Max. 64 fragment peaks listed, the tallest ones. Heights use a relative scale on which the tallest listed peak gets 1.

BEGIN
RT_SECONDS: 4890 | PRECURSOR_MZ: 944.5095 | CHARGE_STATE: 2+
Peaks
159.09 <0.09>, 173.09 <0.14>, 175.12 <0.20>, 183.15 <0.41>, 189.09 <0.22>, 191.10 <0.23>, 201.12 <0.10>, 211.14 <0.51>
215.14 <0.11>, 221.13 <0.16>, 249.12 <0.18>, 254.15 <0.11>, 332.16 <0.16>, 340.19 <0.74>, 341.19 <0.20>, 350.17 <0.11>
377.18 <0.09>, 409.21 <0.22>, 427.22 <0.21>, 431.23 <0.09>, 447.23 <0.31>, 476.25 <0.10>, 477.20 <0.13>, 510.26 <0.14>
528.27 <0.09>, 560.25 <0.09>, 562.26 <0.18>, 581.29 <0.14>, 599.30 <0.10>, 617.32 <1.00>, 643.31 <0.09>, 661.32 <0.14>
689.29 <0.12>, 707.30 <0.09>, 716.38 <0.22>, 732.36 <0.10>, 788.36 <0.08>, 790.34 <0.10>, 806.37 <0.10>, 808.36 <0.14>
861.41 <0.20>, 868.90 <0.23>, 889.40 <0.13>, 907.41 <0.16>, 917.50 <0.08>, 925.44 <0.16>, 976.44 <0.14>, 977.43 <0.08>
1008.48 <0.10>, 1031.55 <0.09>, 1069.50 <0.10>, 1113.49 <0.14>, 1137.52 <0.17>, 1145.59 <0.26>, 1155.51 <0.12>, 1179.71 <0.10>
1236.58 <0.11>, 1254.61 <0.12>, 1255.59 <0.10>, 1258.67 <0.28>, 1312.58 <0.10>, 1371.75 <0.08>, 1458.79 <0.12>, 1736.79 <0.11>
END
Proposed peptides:
* TGISASILNNAASVIVSDR, probable, 90%
Molecular formula: C79H138N24O29; Intensity explained: 15%; Bond coverage: 9 of 18; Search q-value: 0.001; From protein: FACT complex subunit (PF3D7_0517400, Q8I3T4); Location: 550-568; Observed mass: 1887.004 Da; Residues the ladder does not order: T1-A5, A11-I15, S17-D18
Annotated peaks: 175.12 = y1+ | 254.15 = b3-H2O+ | 341.19 = b4-H2O+ | 377.18 = y3+ | 476.25 = y4+ | 917.50 = y9+ | 1031.55 = y10+ | 1145.59 = y11+ | 1258.67 = y12+ | 1371.75 = y13+ | 1458.79 = y14+

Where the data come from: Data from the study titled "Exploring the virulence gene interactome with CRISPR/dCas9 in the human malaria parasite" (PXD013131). Derived from Plasmodium falciparum 3D7. Conditions of this sample: strain: 3D7. Protease for the digest: trypsin. The mass spectrometer used was Q Exactive HF-X, with HCD as the fragmentation method.